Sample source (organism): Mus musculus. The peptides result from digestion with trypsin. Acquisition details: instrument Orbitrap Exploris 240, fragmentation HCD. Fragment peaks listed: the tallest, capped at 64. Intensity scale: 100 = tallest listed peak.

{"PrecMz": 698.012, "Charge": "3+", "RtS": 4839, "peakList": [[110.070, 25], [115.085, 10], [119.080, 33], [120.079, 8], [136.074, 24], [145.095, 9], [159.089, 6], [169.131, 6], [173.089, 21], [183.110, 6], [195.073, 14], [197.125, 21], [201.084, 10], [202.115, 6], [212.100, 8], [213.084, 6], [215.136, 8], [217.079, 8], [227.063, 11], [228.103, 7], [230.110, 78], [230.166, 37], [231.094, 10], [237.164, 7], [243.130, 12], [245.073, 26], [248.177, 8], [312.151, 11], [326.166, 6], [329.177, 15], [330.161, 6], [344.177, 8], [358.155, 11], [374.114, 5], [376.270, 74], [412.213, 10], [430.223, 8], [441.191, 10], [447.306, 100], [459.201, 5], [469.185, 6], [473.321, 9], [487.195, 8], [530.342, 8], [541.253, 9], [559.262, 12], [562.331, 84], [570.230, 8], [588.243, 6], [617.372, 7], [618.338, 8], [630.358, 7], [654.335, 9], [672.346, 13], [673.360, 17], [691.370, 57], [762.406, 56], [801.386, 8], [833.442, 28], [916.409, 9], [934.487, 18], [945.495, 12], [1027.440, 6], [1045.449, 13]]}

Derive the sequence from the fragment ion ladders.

A precursor at m/z 698.012 with charge 3+ means a neutral mass of 2091.014 Da.

y ladder (C-terminus first), start = water + proton (19.018):
y1 376.270: +357.252 = K(+229.16)
y2 447.306: +71.036 = A
y3 562.331: +115.025 = D
y4 691.370: +129.039 = E
y5 762.406: +71.036 = A
y6 833.442: +71.036 = A
y7 934.487: +101.045 = T
From the final y ion to the full peptide (MH+): 1157.53 = residues not identified by this step

Take a proton (1.007) as the start and read the b series from the N-terminus:
b2 230.110: +229.103 = possibly Q + T
b3 329.177: +99.067 = V
b4 430.223: +101.046 = T
b5 559.262: +129.039 = E
b6 672.346: +113.084 = L/I
b7 801.386: +129.040 = E
b8 916.409: +115.023 = D
b9 1045.449: +129.040 = E

Across the two ladders, b 1045.449 to the complement of y 934.487: 113.09 = L/I

Partial sequence: [229.103]VTELEDELTAAEDAK[TMT6plex]. Read L as L or I.

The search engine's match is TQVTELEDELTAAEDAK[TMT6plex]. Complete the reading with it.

229.103 = TQ (calculated 229.106)
Total: 2091.042 Da calculated, 2091.014 Da from the precursor.

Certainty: 0.99
Assignments:
145.095: int(TA-28)
173.089: int(TA)
197.125: int(LT-18)
201.084: int(AE)
202.115: a2
212.100: b2-18
213.084: b2-17
215.136: int(LT)
217.079: int(ED-28)
227.063: int(ED-18)
230.110: b2
230.166: cleaved tag
231.094: int(TE)
243.130: int(EL)
245.073: int(ED)
312.151: b3-17
326.166: int(TEL-18)
329.177: b3
330.161: int(VTE)
344.177: int(TEL)
358.155: int(LED)
374.114: int(EDE)
376.270: y1
412.213: b4-18
430.223: b4
447.306: y2
459.201: int(DELT)
487.195: int(ELED)
541.253: b5-18
559.262: b5
562.331: y3
654.335: b6-18
672.346: b6
673.360: y4-18
691.370: y4
762.406: y5
801.386: b7
833.442: y6
916.409: b8
934.487: y7
1027.440: b9-18
1045.449: b9